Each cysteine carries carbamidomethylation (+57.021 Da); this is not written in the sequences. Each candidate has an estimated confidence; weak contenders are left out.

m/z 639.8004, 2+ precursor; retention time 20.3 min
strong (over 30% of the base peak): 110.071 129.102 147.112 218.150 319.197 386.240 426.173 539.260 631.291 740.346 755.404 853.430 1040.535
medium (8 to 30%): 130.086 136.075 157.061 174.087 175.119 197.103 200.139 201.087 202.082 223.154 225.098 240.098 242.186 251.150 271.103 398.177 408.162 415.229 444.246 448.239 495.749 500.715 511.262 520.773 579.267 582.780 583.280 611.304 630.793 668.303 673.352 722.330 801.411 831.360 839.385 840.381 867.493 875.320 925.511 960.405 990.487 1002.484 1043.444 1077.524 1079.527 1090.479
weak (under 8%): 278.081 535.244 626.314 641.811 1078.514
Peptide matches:
1. NSSHIEYETAK: 99%
Mods: none; Precursor error: -2.0 ppm; Share of listed intensity explained: 69%; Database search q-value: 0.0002; Source protein: Elongation factor Tu (tuf, A0A2A6EK37); Location: 66-76; Organism: Prevotella intermedia
Marked peaks: {"y(1)": 147.112, "y(2)": 218.150, "y(3)": 319.197, "y(4)": 448.239, "y(5)": 611.304, "y(6)": 740.346, "y(7)": 853.430, "y(8)": 990.487, "y(8)++": 495.749, "y(9)": 1077.524, "y(10)++": 582.780, "b(2)": 202.082, "b(4)": 426.173, "b(5)": 539.260, "b(6)": 668.303, "b(7)": 831.360, "b(8)": 960.405, "y(1)-H2O": 129.102, "y(1)-NH3": 130.086, "y(2)-H2O": 200.139, "y(6)-H2O": 722.330, "b(3)-H2O": 271.103, "b(4)-H2O": 408.162, "b(9)-H2O": 1043.444, "a(2)": 174.087, "a(4)": 398.177, "a(5)": 511.262, "p-H2O++": 630.793, "p-NH3++": 631.291, "int(SH-CO)": 197.103, "int(HI-CO)": 223.154, "int(SH)": 225.098, "int(HI)": 251.150, "H immonium": 110.071, "Y immonium": 136.075, "y(10)++ M+1": 583.280}

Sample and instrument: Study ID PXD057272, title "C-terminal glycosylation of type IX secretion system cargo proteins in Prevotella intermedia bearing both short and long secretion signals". The biological material was derived from Prevotella intermedia ATCC 25611 = DSM 20706. Sample details: strain: ATCC 25611; medium: brain-heart infusion and tryptic soy broth with hemin, vitamin K and cysteine; time: 24 h growth. Protease: trypsin. Analysis was carried out on Orbitrap Fusion Lumos.